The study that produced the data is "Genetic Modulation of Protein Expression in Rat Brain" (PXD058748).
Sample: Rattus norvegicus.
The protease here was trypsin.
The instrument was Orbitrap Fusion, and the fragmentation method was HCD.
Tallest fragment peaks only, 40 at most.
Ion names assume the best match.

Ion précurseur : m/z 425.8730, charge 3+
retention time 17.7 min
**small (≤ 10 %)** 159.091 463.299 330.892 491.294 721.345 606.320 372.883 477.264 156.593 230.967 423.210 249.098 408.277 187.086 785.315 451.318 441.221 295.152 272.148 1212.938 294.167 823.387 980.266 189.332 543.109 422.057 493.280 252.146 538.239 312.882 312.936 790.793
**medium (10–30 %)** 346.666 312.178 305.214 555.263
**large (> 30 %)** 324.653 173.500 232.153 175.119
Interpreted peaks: 175.119 is y1 +R, 312.178 is y2 +H, 156.593 is y2^2, 441.221 is y3 +E, 555.263 is y4 +N, 785.315 is y6 +DD, 491.294 is b1 +[+304.2071]-W, 606.320 is b2 +D, 721.345 is b3 +D, 294.167 is y2-H2O, 295.152 is y2-NH3, 423.210 is y3-H2O, 538.239 is y4-NH3, 463.299 is a1, 159.091 is immonium W, 305.214 is whole tag
Match: [+304.2071]-WDDNEHR (near certain, 99%)
Mods: a TMTpro tag on the N-terminus | Chemical formula: C48[13C]7H79N15[15N]2O18 | Mass error: +0.6 ppm | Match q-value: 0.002 | Organism: Rattus norvegicus